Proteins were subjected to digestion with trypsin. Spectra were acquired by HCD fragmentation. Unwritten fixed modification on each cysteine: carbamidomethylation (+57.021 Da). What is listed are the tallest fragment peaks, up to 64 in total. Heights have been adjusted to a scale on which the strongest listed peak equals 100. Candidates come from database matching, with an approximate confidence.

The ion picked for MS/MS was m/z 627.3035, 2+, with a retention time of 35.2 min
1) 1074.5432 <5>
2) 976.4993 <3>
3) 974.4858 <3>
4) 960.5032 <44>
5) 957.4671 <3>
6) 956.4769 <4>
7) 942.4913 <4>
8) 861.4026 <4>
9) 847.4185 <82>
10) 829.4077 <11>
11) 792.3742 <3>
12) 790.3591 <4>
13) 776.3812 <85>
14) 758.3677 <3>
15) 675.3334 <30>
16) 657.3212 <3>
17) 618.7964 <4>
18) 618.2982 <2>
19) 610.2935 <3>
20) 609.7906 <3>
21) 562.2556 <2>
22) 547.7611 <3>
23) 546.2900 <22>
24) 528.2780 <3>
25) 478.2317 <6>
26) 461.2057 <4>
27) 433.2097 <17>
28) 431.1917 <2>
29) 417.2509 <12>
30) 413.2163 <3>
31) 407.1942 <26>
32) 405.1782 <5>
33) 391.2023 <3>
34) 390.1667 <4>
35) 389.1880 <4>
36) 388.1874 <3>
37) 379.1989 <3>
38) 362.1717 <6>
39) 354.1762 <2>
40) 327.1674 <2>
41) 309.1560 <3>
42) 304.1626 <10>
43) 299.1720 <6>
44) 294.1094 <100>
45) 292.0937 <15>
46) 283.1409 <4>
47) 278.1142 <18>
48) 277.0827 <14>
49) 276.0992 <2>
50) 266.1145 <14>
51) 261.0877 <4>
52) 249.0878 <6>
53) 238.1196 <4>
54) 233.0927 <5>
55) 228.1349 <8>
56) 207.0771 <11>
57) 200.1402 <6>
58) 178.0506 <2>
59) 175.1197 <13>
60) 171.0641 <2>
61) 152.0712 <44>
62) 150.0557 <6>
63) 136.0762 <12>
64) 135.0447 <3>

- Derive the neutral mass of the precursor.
  From (m/z − 1.00728) × 2 we get 1252.592 Da.

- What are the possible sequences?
  [Carbamyl]-YSLATEEIER (firm, 99%)

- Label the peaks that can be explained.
  Imm-Y at 136.0762 | y1 at 175.1197 | b1 at 207.0771 | a2 at 266.1145 | b2-H2O at 276.0992 | b2 at 294.1094 | y2 at 304.1626 | a3 at 379.1989 | b3 at 407.1942 | y3 at 417.2509 | b4 at 478.2317 | y4-H2O at 528.2780 | y4 at 546.2900 | parent-H2O++ at 618.2982 | parent-NH3++ at 618.7964 | y5-H2O at 657.3212 | y5 at 675.3334 | y6-H2O at 758.3677 | y6 at 776.3812 | y7-H2O at 829.4077 | y7 at 847.4185 | y8-H2O at 942.4913 | y8 at 960.5032

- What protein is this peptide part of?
  TBC1 domain family member 9B (TBC1D9B, Q66K14), residues 546 to 555.

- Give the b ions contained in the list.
  b1, b2, b3 and b4.

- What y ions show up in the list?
  y1, y2, y3, y4, y5, y6, y7 and y8.